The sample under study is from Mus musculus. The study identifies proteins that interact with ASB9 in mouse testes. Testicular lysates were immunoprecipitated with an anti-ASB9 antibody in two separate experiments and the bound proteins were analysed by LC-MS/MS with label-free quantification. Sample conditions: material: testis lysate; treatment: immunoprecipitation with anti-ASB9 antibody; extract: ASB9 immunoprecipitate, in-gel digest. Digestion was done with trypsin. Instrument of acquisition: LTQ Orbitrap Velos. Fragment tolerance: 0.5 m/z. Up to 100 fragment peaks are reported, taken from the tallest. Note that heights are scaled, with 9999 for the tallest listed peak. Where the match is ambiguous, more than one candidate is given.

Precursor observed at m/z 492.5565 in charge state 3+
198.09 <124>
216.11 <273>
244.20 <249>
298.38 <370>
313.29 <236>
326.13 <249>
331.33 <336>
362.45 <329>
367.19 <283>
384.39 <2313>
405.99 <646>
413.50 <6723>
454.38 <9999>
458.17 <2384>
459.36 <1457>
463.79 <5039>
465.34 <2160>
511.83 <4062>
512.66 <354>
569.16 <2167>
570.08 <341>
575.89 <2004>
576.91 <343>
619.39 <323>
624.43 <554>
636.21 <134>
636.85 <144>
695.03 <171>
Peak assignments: 458.17 y4 | 298.38 y5²⁺ +H | 362.45 y7²⁺ +GA | 454.38 y9²⁺ +PS | 511.83 y10²⁺ +D | 575.89 y11²⁺ +K | 384.39 y11³⁺ | 619.39 y12²⁺ +S | 413.50 y12³⁺ | 463.79 y13³⁺ +C(triox) | 326.13 b3 +SC(triox)S | 569.16 b5 +KD | 570.08 b5+i
ID: SC(triox)SKDPSGAHPSVR
Confidence in the match: 90%
Mods: trioxidation on C2; Mass error: +0.4 ppm; Explained intensity: 83%; Bonds covered: 8 of 13; Protein: KH domain-containing, RNA-binding, signal transduction-associated protein 1 (Khdrbs1, Q60749); Species: Mus musculus; Precursor neutral mass: 1474.648 Da; Order taken from the database: P6-S7, G8-A9, P11-R14